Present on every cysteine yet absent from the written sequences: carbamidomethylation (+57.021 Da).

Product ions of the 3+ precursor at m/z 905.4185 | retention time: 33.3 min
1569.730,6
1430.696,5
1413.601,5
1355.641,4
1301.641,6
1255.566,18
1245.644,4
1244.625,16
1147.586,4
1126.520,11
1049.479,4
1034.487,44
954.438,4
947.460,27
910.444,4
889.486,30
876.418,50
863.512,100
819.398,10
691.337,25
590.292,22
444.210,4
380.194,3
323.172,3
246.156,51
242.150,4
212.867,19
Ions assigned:
246.156,y2 +AR
590.292,y6
691.337,y7 +T
819.398,y8 +Q
876.418,y9 +G
947.460,y10 +A
1034.487,y11 +S
1147.586,y12 +L
1244.625,y13 +P
1301.641,y14 +G
1430.696,y15 +E
954.438,b9
1413.601,b14
1126.520,y24-NH3++
323.172,internal PPQ
380.194,internal GPPQ
444.210,internal KEEG
Candidate: STKEEGPPQGGSEEGPLSAGQTGATDAR (prob. 0.90)
PTMs: none
Molecular formula: C109H176N34O47
Intensity explained: 60%
Cleavages seen: 12 of 27
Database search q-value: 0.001
Protein: BMERB domain-containing protein (DPMN_097013, A0A9D4LCG9)
Protein positions: 28-55
Species: Dreissena polymorpha
Neutral mass: 2713.234 Da

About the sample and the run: The sample under study is from Dreissena polymorpha. Protease: trypsin. Instrument used: Q Exactive HF.